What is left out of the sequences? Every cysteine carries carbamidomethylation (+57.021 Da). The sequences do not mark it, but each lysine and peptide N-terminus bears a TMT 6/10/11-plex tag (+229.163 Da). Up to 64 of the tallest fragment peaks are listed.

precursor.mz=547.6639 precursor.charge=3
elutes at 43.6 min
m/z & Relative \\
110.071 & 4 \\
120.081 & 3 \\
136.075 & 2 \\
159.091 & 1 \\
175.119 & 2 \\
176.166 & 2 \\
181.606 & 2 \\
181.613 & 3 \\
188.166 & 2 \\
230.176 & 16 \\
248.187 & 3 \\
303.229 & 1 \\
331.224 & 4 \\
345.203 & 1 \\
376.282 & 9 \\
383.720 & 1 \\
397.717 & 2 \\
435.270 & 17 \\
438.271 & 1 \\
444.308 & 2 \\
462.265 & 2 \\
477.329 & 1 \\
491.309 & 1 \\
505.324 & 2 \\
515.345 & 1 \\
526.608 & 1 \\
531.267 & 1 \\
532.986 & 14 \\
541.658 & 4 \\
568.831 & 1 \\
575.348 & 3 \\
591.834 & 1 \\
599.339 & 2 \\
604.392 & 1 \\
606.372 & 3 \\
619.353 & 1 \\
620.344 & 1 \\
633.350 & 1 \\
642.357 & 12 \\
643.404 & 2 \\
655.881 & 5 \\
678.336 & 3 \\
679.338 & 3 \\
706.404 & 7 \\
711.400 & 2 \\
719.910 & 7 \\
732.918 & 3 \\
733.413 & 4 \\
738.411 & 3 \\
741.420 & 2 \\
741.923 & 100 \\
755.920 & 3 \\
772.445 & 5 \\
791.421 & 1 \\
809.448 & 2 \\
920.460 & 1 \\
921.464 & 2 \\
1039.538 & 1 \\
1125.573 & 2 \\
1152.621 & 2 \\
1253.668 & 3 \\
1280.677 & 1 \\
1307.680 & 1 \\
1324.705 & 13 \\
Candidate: no confident match
Precursor neutral mass: 1639.970 Da

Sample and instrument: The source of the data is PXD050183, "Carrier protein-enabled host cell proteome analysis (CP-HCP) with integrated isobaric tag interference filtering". Organism(s): Escherichia coli. Recorded for this sample: strain: DH5-alpha; material: cell lysate digest; medium: LB broth. Proteins were proteolysed with trypsin. Instrument and fragmentation method: Orbitrap Fusion, HCD.